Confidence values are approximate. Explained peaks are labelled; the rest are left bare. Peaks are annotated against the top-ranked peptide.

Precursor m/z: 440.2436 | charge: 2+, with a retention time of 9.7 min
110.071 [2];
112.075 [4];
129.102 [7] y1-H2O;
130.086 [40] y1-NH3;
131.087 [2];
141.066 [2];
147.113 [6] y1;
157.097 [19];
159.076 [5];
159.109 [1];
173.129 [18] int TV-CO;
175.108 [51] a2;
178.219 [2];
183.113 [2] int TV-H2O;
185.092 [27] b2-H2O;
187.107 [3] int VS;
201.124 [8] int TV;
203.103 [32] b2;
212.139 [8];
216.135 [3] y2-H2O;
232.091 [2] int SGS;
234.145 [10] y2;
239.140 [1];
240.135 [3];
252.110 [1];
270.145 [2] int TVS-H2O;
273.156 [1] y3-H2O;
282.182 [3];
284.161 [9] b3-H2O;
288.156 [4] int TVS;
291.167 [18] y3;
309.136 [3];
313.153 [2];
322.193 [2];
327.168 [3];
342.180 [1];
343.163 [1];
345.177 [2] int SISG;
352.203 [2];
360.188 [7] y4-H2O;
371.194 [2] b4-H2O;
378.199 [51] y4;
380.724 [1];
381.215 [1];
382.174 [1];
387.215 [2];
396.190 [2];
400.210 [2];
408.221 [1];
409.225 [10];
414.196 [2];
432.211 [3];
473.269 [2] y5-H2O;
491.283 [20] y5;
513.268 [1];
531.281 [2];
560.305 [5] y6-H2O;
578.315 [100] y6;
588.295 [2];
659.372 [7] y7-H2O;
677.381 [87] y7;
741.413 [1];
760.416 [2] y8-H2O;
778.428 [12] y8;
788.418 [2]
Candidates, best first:
1) TTVSISGSK: 99%
Modified residues: none; Precursor mass error: +2.0 ppm; Matched intensity: 84%; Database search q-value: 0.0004; Neutral mass: 878.473 Da

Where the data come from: Organism(s): Pyropia haitanensis. The sample was digested using trypsin. Fragmentation by HCD; spectra measured on Orbitrap Fusion Lumos.